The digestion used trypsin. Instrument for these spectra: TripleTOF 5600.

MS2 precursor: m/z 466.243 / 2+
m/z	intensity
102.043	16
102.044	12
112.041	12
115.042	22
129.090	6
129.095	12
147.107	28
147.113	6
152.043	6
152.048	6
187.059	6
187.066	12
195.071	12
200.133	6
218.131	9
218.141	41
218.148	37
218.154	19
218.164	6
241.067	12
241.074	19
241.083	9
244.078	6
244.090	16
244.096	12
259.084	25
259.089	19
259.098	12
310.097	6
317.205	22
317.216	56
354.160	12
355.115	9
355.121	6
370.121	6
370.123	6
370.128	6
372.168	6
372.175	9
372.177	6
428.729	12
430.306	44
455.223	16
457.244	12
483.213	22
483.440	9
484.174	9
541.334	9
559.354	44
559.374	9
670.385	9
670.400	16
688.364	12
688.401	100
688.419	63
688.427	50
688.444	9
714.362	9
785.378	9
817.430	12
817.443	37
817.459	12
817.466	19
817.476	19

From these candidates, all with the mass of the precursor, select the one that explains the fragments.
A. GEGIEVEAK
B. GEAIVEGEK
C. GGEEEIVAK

It's C: GGEEEIVAK. Per candidate, the matched b and y ions number 5 for A, 2 for B and 9 for C.

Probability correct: 99%
Fragment matches: 688.401 y6; 317.216 y3; 430.306 y4; 559.354 y5; 218.148 y2; 244.090 b3; 428.729 y8-H2O 2+; 817.430 y7; 484.174 b5-H2O; 541.334 y5-H2O; 670.385 y6-H2O; 785.378 b8; 147.113 y1; 355.121 b4-H2O; 372.177 internal-EEI